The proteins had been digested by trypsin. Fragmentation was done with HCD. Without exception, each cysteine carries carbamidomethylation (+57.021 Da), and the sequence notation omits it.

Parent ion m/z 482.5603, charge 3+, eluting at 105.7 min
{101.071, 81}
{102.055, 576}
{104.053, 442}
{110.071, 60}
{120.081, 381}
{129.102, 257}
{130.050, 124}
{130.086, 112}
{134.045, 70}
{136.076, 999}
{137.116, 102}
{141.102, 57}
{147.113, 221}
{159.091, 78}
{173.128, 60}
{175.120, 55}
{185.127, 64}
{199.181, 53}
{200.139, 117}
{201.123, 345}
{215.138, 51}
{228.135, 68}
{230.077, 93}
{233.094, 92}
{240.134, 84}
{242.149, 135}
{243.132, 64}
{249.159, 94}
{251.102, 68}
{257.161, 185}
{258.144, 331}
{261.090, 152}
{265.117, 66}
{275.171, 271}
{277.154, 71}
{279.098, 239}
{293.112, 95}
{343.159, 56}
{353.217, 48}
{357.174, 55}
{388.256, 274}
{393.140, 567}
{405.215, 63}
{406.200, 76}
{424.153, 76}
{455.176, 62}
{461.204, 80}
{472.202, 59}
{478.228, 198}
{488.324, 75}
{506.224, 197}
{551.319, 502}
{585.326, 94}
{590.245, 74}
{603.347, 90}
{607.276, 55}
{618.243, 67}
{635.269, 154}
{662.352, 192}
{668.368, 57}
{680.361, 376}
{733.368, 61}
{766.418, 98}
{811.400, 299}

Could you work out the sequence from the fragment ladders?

The precursor, m/z 482.5603 with charge state 3+, has neutral mass 1444.659 Da.

The y ions, taken from the C-terminus, build up from water plus a proton (19.018):
y1 147.113: +128.095 = K
y2 275.171: +128.058 = Q
y3 388.256: +113.085 = L/I
y4 551.319: +163.063 = Y
y5 680.361: +129.042 = E
y6 811.400: +131.039 = M
The last y ion falls 634.27 short of MH+, which corresponds to residues left unassigned

b ions read from the N-terminal end; the starting point is a proton (1.007):
b2 279.098: +278.091 = perhaps D + Y, or F + M, or M + M(+15.99) (order unknown)
b3 393.140: +114.042 = N
b4 506.224: +113.084 = L/I
b5 635.269: +129.045 = E

Together the steps give [278.091]NLEMEYLQK, with each open stretch written as its mass. L is written for L/I.

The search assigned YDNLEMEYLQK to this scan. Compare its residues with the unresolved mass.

278.091: YD, 278.090 by calculation
The peptide's calculated mass is 1444.654 Da.

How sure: 99%
Ions assigned: 136.076 = Imm-Y | 102.055 = Imm-E | 393.140 = b3 | 551.319 = y4 | 104.053 = Imm-M | 680.361 = y5 | 258.144 = y2-NH3 | 811.400 = y6 | 388.256 = y3 | 275.171 = y2 | 129.102 = y1-H2O | 279.098 = b2 | 147.113 = y1 | 478.228 = a4 | 506.224 = b4 | 662.352 = y5-H2O | 257.161 = y2-H2O | 635.269 = b5 | 261.090 = int(EM) | 242.149 = int(LQ) | 200.139 = int(NL-CO) | 130.086 = y1-NH3 | 293.112 = int(EY) | 249.159 = int(YL-CO) | 230.077 = int(DN) | 233.094 = int(EM-CO) | 101.071 = Imm-Q | 424.153 = int(MEY) | 406.200 = y6++ | 277.154 = int(YL) | 251.102 = a2 | 228.135 = int(NL) | 618.243 = b5-NH3 | 265.117 = int(EY-CO) | 243.132 = int(LE) | 405.215 = int(YLQ) | 472.202 = int(DNLE) | 343.159 = int(DNL) | 607.276 = a5 | 357.174 = int(NLE) | 215.138 = int(LE-CO)